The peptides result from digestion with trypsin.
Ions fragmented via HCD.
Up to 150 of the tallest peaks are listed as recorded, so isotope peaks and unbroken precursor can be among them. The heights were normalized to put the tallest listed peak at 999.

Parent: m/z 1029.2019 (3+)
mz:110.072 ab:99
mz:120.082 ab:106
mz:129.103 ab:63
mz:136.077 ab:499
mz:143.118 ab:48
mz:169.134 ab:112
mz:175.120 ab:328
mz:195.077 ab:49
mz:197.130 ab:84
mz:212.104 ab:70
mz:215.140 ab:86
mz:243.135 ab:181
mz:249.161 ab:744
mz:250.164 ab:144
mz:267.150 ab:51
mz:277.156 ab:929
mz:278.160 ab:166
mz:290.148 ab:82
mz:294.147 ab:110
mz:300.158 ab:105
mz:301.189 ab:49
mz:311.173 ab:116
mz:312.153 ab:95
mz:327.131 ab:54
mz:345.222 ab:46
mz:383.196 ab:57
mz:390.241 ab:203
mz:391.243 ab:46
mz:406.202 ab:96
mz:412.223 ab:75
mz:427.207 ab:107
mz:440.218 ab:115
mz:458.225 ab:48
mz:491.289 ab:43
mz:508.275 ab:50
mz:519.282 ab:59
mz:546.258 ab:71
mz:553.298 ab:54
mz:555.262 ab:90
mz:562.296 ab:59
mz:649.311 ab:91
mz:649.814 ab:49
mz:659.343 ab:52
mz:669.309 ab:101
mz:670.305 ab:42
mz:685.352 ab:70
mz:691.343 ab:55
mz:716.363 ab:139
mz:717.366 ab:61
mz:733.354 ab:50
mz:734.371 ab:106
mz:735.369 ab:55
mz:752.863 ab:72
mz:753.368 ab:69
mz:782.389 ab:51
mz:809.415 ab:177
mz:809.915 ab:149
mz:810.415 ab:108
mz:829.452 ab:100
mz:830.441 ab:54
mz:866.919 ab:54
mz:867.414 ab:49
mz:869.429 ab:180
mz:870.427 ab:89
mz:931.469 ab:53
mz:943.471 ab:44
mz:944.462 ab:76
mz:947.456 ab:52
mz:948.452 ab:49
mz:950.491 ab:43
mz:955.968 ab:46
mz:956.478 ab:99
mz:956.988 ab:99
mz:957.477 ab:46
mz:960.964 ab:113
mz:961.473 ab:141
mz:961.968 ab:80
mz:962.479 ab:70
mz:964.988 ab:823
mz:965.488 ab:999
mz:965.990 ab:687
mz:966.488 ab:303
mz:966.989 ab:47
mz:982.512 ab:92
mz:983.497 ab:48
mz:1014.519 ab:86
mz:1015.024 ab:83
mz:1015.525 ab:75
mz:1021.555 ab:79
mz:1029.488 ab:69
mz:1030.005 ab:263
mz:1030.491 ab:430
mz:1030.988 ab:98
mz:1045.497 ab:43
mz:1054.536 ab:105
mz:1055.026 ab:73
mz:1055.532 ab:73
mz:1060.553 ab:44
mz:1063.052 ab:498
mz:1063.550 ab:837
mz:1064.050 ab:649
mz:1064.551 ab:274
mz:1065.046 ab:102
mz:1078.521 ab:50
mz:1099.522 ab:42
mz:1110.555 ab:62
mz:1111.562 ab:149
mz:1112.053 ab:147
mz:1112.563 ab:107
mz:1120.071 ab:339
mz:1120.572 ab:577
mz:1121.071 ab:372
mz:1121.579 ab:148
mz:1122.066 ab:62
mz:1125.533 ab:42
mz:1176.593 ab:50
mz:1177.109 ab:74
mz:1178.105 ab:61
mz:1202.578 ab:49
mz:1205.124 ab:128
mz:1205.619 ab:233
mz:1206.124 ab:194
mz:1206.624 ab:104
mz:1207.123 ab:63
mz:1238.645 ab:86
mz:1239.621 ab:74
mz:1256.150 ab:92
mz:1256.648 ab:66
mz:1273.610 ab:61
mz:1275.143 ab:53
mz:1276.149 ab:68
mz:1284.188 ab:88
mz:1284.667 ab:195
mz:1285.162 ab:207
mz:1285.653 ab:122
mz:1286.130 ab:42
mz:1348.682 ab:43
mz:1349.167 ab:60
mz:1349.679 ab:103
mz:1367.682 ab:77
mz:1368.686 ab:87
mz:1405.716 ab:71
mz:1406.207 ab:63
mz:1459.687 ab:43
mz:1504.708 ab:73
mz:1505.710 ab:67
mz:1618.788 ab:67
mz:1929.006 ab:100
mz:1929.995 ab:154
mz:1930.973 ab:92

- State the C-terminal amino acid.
  That is arginine (R).

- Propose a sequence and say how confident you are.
  LYLEGTGINPVPVDLHEQQLSLNQHN[Deamidated]R 99%

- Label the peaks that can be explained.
  965.49 = y16(2+)+i, 277.16 = b2, 1063.55 = y18(2+)+i, 964.99 = y16(2+), 249.16 = a2, 965.99 = y16(2+)+2i, 1064.05 = y18(2+)+2i, 1120.57 = y19(2+)+i, 136.08 = immonium Y, 1063.05 = y18(2+), 1121.07 = y19(2+)+2i, 1120.07 = y19(2+), 175.12 = y1, 966.49 = y16(2+)+3i, 1064.55 = y18(2+)+3i, 1205.62 = y21(2+)+i, 390.24 = b3, 1206.12 = y21(2+)+2i, 243.14 = internal LE, 869.43 = y7, 809.42 = y13(2+), 278.16 = b2+i, 1111.56 = y19-NH3(2+), 809.92 = y13(2+)+i, 1121.58 = y19(2+)+3i, 250.16 = a2+i, 716.36 = b7-H2O, 1205.12 = y21(2+), 311.17 = internal NPV, 169.13 = internal PV-CO, 810.42 = y13(2+)+2i, 427.21 = y3, 734.37 = b7, 1054.54 = y18-NH3(2+), 300.16 = internal LEG, 1206.62 = y21(2+)+3i, 669.31 = y5, 829.45 = b8-H2O, 956.99 = y16-NH3(2+)+i, 956.48 = y16-NH3(2+), 110.07 = immonium H, 406.20 = internal YLE, 982.51 = y8, 555.26 = y4, 870.43 = y7+i, 1368.69 = y11+i, 215.14 = internal LE-CO, 1238.65 = y10, 1014.52 = y17(2+), 197.13 = internal PV, 1015.02 = y17(2+)+i, 290.15 = y2, 1367.68 = y11, 944.46 = b9-NH3, 1015.53 = y17(2+)+2i, 1504.71 = y12, 752.86 = y12(2+), 212.10 = internal NP, 753.37 = y12(2+)+i, 1505.71 = y12+i, 1110.56 = y9, 717.37 = b7-H2O+i, 519.28 = b4, 691.34 = internal PVDLHE, 735.37 = b7+i, 866.92 = y14(2+), 1275.14 = y23-H2O(2+), 659.34 = b6-H2O, 782.39 = y6, 1176.59 = y20(2+), 867.41 = y14(2+)+i, 955.97 = y16-H2O(2+), 391.24 = b3+i, 1348.68 = y24(2+), 491.29 = a4

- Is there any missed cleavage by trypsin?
  Zero missed sites.